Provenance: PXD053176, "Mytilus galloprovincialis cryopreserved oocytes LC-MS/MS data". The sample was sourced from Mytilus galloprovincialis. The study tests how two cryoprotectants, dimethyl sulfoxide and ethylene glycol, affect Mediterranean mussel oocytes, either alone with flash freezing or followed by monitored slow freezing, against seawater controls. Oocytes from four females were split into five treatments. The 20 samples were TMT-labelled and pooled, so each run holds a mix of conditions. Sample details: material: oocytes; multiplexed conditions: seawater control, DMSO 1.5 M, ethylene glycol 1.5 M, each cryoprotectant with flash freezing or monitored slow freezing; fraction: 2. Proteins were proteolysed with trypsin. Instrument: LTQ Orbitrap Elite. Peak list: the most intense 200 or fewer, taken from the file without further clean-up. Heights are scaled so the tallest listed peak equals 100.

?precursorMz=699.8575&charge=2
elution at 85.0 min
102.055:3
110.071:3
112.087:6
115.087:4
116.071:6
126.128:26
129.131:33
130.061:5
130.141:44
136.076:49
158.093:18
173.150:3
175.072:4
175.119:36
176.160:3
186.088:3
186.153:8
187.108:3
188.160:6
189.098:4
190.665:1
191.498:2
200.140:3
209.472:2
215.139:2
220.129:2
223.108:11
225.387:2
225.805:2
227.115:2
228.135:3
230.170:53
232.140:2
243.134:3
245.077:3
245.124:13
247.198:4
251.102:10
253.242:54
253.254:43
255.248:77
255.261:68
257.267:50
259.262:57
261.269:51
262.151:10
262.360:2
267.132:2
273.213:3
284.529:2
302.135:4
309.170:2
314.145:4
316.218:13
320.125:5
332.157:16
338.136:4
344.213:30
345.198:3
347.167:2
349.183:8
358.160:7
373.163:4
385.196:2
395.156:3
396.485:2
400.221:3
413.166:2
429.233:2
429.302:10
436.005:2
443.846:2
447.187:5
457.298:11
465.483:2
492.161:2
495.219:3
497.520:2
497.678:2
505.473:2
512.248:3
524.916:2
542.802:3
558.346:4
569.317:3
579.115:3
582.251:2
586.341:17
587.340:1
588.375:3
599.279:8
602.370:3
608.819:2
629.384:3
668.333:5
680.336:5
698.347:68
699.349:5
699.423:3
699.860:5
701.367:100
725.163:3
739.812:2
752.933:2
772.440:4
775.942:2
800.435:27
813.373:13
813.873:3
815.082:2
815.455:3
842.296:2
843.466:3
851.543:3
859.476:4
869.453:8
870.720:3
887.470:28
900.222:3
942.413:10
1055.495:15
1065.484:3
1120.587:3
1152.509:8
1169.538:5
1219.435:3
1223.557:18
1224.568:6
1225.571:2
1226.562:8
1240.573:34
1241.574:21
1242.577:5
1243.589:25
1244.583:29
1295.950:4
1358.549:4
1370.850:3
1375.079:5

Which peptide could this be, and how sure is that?
(tmt)-NLEDVSYSSR
Confidence: confident

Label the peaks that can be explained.
175.119: y1 +R
262.151: y2 +S
349.183: y3 +S
512.248: y4 +Y
599.279: y5 +S
813.373: y7 +DV
942.413: y8 +E
1055.495: y9 +L
344.213: b1 +(tmt)-N
457.298: b2 +L
586.341: b3 +E
800.435: b5 +DV
887.470: b6 +S
158.093: y1-NH3
245.124: y2-NH3
332.157: y3-NH3
495.219: y4-NH3
582.251: y5-NH3
680.336: y6-H2O
569.317: b3-NH3
869.453: b6-H2O
316.218: a1
429.302: a2
558.346: a3
772.440: a5
859.476: a6
699.860: parent^2
302.135: int DVS
320.125: int SYS-H2O
338.136: int SYS
358.160: int LED
102.055: imm. E
112.087: imm. R-NH3
136.076: imm. Y
230.170: cleaved tag
126.128: reporter ion
129.131: reporter ion
130.141: reporter ion
587.340: b3 iso1

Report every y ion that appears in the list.
y1, y2, y3, y4, y5, y7, y8 and y9.

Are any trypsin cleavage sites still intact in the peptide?
No, none.

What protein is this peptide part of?
Caspase family p20 domain-containing protein (MGAL_10B068085, A0A8B6D594), residues 256 to 265 (not unique: other genes encoding it, 1).